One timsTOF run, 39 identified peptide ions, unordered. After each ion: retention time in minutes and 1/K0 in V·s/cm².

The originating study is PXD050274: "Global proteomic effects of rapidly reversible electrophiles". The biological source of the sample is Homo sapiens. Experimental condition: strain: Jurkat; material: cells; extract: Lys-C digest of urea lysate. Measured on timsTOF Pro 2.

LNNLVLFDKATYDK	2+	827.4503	33.4	1.078
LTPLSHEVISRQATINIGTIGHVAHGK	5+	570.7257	30.3	0.830
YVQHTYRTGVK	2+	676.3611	13.7	0.952
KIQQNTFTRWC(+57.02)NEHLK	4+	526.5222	24.3	0.788
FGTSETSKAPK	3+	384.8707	14.8	0.743
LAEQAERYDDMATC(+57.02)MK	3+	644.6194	25.8	0.904
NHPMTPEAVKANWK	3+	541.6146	22.4	0.871
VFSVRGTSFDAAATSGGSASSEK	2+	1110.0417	27.3	1.229
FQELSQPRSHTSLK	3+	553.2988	19.4	0.839
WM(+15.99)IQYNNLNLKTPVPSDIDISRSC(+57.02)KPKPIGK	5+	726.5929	34.2	1.012
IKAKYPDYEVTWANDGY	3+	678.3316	32.2	0.856
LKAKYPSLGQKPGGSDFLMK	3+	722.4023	27.2	0.921
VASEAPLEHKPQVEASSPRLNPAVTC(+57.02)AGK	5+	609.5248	24.4	0.946
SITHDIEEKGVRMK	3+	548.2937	21.2	0.842
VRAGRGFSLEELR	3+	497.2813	26.7	0.797
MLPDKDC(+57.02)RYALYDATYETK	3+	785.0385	28.2	0.927
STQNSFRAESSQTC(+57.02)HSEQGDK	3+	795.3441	14.5	0.959
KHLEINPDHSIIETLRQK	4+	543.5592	26.9	0.855
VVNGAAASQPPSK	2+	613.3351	15.0	0.898
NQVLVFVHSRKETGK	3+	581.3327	20.9	0.833
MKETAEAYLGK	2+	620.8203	21.7	0.956
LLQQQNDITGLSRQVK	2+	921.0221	27.1	1.156
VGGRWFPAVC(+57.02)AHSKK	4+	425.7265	22.8	0.708
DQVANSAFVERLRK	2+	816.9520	25.7	1.063
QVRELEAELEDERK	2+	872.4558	24.4	1.082
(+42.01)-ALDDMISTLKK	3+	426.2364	31.1	0.735
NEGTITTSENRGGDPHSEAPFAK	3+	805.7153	21.1	0.971
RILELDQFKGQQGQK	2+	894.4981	25.5	1.097
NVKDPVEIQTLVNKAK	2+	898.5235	28.4	1.155
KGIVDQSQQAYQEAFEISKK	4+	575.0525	31.2	0.838
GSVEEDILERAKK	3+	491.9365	26.3	0.752
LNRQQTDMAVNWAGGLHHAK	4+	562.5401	25.6	0.884
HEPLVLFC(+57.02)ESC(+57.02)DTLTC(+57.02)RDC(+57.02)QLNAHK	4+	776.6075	31.3	0.970
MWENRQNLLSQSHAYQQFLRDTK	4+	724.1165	32.8	0.947
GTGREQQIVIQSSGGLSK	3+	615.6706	23.5	0.890
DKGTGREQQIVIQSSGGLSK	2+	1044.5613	22.8	1.168
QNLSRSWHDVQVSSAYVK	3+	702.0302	27.1	0.919
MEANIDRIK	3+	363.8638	20.8	0.708
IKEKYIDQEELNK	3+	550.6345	20.3	0.812